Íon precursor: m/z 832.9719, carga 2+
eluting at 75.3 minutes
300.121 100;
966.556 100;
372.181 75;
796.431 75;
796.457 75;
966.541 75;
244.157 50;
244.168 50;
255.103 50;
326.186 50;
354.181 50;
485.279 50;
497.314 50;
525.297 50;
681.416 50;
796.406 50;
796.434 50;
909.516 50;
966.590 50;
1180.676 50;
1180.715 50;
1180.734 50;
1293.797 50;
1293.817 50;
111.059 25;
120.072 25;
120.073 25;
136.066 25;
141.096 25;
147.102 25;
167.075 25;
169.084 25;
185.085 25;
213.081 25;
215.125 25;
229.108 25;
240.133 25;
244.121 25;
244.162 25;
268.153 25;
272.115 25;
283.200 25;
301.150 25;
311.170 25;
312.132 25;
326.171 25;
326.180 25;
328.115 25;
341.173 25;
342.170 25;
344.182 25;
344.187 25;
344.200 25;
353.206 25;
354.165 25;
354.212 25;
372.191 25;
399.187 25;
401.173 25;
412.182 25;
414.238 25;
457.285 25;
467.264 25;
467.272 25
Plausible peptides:
  AGSGVITLGLPDSPGVPK	0.90
Protein's organism: Chlamydomonas reinhardtii | Order taken from the database: A1-V5, T7-L8, D12-S13, P14-V16, P17-K18
Marked peaks:
300.121 100 [internal PDS];
966.556 100 [?];
372.181 75 [?];
796.431 75 [y8];
796.457 75 [?];
966.541 75 [y10];
244.157 50 [?];
244.168 50 [y2];
255.103 50 [?];
326.186 50 [?];
354.181 50 [b5-H2O];
485.279 50 [b6];
497.314 50 [y5];
525.297 50 [?];
681.416 50 [?];
796.406 50 [?];
796.434 50 [?];
909.516 50 [y9];
966.590 50 [b11];
1180.676 50 [y12];
1180.715 50 [?];
1180.734 50 [?];
1293.797 50 [?];
1293.817 50 [?];
111.059 25 [b2-H2O];
120.072 25 [?];
120.073 25 [?];
136.066 25 [?];
141.096 25 [?];
147.102 25 [?];
167.075 25 [?];
169.084 25 [?];
185.085 25 [?];
213.081 25 [?];
215.125 25 [?];
229.108 25 [?];
240.133 25 [?];
244.121 25 [?];
244.162 25 [?];
268.153 25 [?];
272.115 25 [?];
283.200 25 [?];
301.150 25 [?];
311.170 25 [?];
312.132 25 [?];
326.171 25 [?];
326.180 25 [?];
328.115 25 [?];
341.173 25 [?];
342.170 25 [?];
344.182 25 [?];
344.187 25 [?];
344.200 25 [a5];
353.206 25 [?];
354.165 25 [?];
354.212 25 [?];
372.191 25 [b5];
399.187 25 [?];
401.173 25 [?];
412.182 25 [?];
414.238 25 [?];
457.285 25 [a6];
467.264 25 [b6-H2O];
467.272 25 [?]

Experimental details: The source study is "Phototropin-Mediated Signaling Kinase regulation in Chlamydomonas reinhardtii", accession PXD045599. Species sampled: Chlamydomonas reinhardtii. Enzyme: trypsin. These spectra were measured on TripleTOF 5600.